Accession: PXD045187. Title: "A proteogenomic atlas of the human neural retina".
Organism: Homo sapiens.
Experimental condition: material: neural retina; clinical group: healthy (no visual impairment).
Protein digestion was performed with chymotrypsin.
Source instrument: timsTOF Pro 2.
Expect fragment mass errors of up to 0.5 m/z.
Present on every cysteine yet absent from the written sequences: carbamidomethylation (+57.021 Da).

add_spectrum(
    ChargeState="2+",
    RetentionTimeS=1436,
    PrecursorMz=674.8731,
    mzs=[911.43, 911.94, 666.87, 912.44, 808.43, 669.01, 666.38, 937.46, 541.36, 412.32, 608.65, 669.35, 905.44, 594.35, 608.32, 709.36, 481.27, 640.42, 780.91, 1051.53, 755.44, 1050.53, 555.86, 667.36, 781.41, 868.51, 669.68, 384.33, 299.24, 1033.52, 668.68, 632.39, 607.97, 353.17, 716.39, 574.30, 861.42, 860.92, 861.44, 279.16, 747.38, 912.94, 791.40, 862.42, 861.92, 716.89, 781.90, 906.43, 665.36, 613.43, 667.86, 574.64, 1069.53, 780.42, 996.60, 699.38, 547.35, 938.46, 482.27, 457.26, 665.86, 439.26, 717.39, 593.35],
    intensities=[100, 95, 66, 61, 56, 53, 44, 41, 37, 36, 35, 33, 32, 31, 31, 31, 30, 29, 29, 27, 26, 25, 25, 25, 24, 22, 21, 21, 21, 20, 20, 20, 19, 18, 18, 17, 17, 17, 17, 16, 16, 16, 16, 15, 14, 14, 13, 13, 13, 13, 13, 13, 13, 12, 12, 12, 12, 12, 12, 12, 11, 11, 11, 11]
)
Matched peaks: y3 = 353.17; y4 = 481.27; y5 = 594.35; y6 = 709.36; y7 = 808.43; y8 = 937.46; y9 = 1050.53; b3 = 299.24; b4 = 412.32; b5 = 541.36; b6 = 640.42; b7 = 755.44; b8 = 868.51; b9 = 996.60; y7-NH3 = 791.40; y9-NH3 = 1033.52; a4 = 384.33; p-H2O++ = 665.86; y4 iso1 = 482.27; y8 iso1 = 938.46
Suggested sequence: GKILEVDLKNGY, 0.99
Modified residues: none; Monoisotopic mass: 1347.7398 Da; Precursor error: -6.1 ppm; Explained intensity: 31%; Bond coverage: 7 of 11; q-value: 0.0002; Protein match: Serine/arginine-rich splicing factor 4 (SRSF4, Q08170); Taxon: Homo sapiens; Measured neutral mass: 1347.732 Da; Order taken from the database: G1-I3, N10-Y12